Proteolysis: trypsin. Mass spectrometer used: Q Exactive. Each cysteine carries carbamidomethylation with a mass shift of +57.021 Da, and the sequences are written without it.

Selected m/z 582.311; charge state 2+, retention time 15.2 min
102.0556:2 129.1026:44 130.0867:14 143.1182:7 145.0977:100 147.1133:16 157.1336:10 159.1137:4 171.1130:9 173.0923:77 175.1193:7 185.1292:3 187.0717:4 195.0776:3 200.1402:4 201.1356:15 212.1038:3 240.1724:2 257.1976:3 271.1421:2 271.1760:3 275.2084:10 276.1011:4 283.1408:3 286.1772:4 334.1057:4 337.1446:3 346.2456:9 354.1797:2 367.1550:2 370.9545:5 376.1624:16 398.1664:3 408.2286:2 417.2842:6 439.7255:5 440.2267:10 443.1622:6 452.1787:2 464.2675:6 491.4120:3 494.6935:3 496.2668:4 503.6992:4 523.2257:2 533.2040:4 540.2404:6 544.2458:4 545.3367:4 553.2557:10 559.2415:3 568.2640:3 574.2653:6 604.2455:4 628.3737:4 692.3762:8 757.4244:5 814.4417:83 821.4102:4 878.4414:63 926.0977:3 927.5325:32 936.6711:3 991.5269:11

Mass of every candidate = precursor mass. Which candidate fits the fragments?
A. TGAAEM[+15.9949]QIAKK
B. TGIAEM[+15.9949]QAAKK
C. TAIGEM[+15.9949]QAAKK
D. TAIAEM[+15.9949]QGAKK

C

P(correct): 0.99
Marked peaks:
m/z 147.11: y1+ +K
m/z 275.21: y2+ +K
m/z 346.25: y3+ +A
m/z 417.28: y4+ +A
m/z 545.34: y5+ +Q
m/z 692.38: y6+ +M[+15.9949]
m/z 878.44: y8+ +GE
m/z 439.73: y8++
m/z 991.53: y9+ +I
m/z 496.27: y9++
m/z 173.09: b2+ +TA
m/z 286.18: b3+ +I
m/z 129.10: y1-H2O+
m/z 130.09: y1-NH3+
m/z 257.20: y2-H2O+
m/z 757.42: y7-CH4SO+
m/z 814.44: y8-CH4SO+
m/z 927.53: y9-CH4SO+
m/z 464.27: y9-CH4SO++
m/z 145.10: a2+
m/z 143.12: internal IG-CO
m/z 157.13: internal AI-CO
m/z 171.11: internal IG
m/z 185.13: internal AI
m/z 187.07: internal GE
m/z 200.14: internal AK
m/z 271.14: internal QAA
m/z 271.18: internal AAK
m/z 276.10: internal M[+15.9949]Q
m/z 334.11: internal GEM[+15.9949]
m/z 102.06: E immonium